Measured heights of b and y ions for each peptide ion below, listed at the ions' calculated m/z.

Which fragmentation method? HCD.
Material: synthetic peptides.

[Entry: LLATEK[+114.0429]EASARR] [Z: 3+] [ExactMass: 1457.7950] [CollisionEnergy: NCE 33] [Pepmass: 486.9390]
MZ | rel. int. (%) | annotation
175.119 | 3.0 | y1
227.175 | 8.0 | b2
466.257 | 5.0 | y7++
530.778 | 4.0 | y8++
560.326 | 1.0 | y5
581.302 | 20.0 | y9++
616.821 | 100.0 | y10++
673.363 | 30.0 | y11++
//

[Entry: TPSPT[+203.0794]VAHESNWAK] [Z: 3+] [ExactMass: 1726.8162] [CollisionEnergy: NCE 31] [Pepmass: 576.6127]
MZ | rel. int. (%) | annotation
147.113 | 33.0 | y1
199.108 | 100.0 | b2
218.150 | 31.0 | y2
286.140 | 34.0 | b3
383.193 | 6.0 | b4
404.229 | 12.0 | y3
436.206 | 17.0 | y7++
471.725 | 3.0 | y8++
518.272 | 7.0 | y4
521.259 | 11.0 | y9++
605.304 | 31.0 | y5
721.849 | 8.0 | y11++
734.347 | 39.0 | y6
765.365 | 6.0 | y12++
871.406 | 58.0 | y7
942.443 | 77.0 | y8
1041.511 | 19.0 | y9
//

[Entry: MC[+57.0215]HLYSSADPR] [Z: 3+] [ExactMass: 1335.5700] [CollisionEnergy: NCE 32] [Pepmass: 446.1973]
MZ | rel. int. (%) | annotation
175.119 | 11.0 | y1
272.172 | 100.0 | y2
387.199 | 1.0 | y3
429.137 | 16.0 | b3
458.236 | 2.0 | y4
542.221 | 8.0 | b4
545.268 | 4.0 | y5
632.300 | 5.0 | y6
705.285 | 3.0 | b5
//

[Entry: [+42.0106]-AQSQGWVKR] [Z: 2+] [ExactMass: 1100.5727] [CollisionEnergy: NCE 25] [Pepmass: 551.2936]
MZ | rel. int. (%) | annotation
175.119 | 76.0 | y1
242.114 | 84.0 | b2
303.214 | 38.0 | y2
329.146 | 27.0 | b3
387.224 | 7.0 | y6++
402.282 | 30.0 | y3
430.741 | 57.0 | y7++
457.204 | 9.0 | b4
464.238 | 5.0 | b8++
494.770 | 85.0 | y8++
514.226 | 34.0 | b5
588.362 | 19.0 | y4
645.383 | 100.0 | y5
700.305 | 12.0 | b6
773.442 | 33.0 | y6
799.373 | 7.0 | b7
860.474 | 68.0 | y7
927.468 | 4.0 | b8
988.532 | 4.0 | y8
//

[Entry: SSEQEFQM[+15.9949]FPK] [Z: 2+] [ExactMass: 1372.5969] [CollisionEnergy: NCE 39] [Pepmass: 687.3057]
MZ | rel. int. (%) | annotation
147.113 | 19.0 | y1
175.071 | 17.0 | b2
244.166 | 100.0 | y2
304.114 | 5.0 | b3
391.234 | 34.0 | y3
432.173 | 3.0 | b4
538.269 | 17.0 | y4
561.215 | 3.0 | b5
666.328 | 11.0 | y5
813.396 | 15.0 | y6
942.439 | 7.0 | y7
1070.498 | 2.0 | y8
//

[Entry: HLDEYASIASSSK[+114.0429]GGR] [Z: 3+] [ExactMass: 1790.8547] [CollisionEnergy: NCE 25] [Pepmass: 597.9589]
MZ | rel. int. (%) | annotation
175.119 | 3.0 | y1
251.150 | 11.0 | b2
289.162 | 17.0 | y3
353.186 | 9.0 | y6++
365.164 | 5.0 | b6++
396.702 | 23.0 | y7++
408.680 | 18.0 | b7++
432.220 | 23.0 | y8++
465.222 | 13.0 | b8++
488.762 | 8.0 | y9++
495.220 | 5.0 | b4
500.740 | 26.0 | b9++
531.300 | 14.0 | y4
532.278 | 6.0 | y10++
544.256 | 9.0 | b10++
567.797 | 3.0 | y11++
618.332 | 32.0 | y5
658.283 | 9.0 | b5
705.364 | 44.0 | y6
729.320 | 25.0 | b6
752.357 | 5.0 | b13++
771.363 | 5.0 | y14++
792.396 | 100.0 | y7
816.352 | 70.0 | b7
827.905 | 4.0 | y15++
863.433 | 77.0 | y8
929.436 | 26.0 | b8
976.517 | 7.0 | y9
1000.473 | 18.0 | b9
1063.549 | 7.0 | y10
1134.586 | 3.0 | y11
//

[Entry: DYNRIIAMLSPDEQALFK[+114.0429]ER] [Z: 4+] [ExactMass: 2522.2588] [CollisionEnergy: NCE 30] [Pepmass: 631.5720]
MZ | rel. int. (%) | annotation
175.119 | 7.0 | y1
275.124 | 5.0 | b4++
279.098 | 2.0 | b2
304.162 | 10.0 | y2
331.666 | 4.0 | b5++
347.188 | 2.0 | y4++
388.208 | 3.0 | b6++
403.730 | 2.0 | y5++
423.727 | 13.0 | b7++
449.561 | 5.0 | y10+++
478.572 | 1.0 | y11+++
489.247 | 5.0 | b8++
545.789 | 4.0 | b9++
546.299 | 26.0 | y3
549.242 | 13.0 | b4
567.799 | 1.0 | y8++
589.305 | 4.0 | b10++
625.312 | 2.0 | y9++
662.326 | 31.0 | b5
673.839 | 100.0 | y10++
693.368 | 53.0 | y4
717.355 | 63.0 | y11++
773.897 | 9.0 | y12++
775.410 | 21.0 | b6
806.452 | 28.0 | y5
839.417 | 4.0 | y13++
846.447 | 53.0 | b7
874.935 | 4.0 | y14++
877.489 | 27.0 | y6
977.487 | 47.0 | b8
1005.548 | 11.0 | y7
1090.571 | 9.0 | b9
1134.590 | 8.0 | y8
1177.603 | 7.0 | b10
1249.617 | 6.0 | y9
1346.670 | 10.0 | y10
1433.702 | 4.0 | y11
//